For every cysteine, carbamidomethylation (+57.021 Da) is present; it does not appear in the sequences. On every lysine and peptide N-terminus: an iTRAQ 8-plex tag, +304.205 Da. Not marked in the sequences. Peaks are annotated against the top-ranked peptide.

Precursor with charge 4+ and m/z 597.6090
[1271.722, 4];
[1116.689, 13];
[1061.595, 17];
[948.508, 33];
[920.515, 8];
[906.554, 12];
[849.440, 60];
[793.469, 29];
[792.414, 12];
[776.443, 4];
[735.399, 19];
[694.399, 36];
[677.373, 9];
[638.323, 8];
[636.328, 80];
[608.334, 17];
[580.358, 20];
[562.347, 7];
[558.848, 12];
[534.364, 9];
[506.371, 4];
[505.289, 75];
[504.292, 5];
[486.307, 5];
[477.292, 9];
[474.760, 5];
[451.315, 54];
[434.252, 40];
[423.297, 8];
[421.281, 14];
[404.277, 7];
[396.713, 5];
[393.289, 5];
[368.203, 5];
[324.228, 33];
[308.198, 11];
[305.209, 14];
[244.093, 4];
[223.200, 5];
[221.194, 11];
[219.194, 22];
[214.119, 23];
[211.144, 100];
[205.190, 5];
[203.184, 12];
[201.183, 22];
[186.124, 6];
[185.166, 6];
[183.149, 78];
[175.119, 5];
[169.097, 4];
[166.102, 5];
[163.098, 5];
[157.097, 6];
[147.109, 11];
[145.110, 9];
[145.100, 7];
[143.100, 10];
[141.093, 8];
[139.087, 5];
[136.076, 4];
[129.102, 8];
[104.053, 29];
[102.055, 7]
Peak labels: 102.055 [immonium E], 104.053 [immonium M], 129.102 [int(VG-CO)], 157.097 [int(VG)], 183.149 [int(LP-CO)], 186.124 [int(VN-CO)], 211.144 [int(LP)], 214.119 [int(VN)], 244.093 [int(NE)], 305.209 [cleaved tag], 308.198 [int(PLP)], 324.228 [int(LPL)], 421.281 [int(LPLP)], 423.297 [int(VLPL)], 434.252 [b1], 451.315 [y1], 477.292 [a2], 505.289 [b2], 534.364 [int(PLPLI)], 558.848 [y7++], 562.347 [y2-H2O], 580.358 [y2], 608.334 [a3], 636.328 [b3], 677.373 [y3-NH3], 694.399 [y3], 735.399 [b4], 776.443 [y4-NH3], 792.414 [b5], 793.469 [y4], 849.440 [b6], 906.554 [y5], 920.515 [a7], 948.508 [b7], 1061.595 [b8], 1116.689 [y7], 1271.722 [b10]
Top hit: EAMVGGVLPLPLIVNEK
Confidence: confident
Other contenders: -
Chemical formula: C95[13C]14H187N25[15N]2O29S
Monoisotopic mass: 2386.4119 Da
Precursor error: -2.1 ppm
Intensity explained: 82%
Backbone bonds with an ion: 14 of 16
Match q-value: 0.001
Neutral mass: 2386.407 Da

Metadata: The analysed material came from Prorocentrum donghaiense. Sample details: material: cells; medium: K medium in filtered seawater (30 psu); itraq mix: 19, 22, 25 and 28 °C, two biological replicates each. Digest: trypsin. Acquisition: HCD on Q Exactive.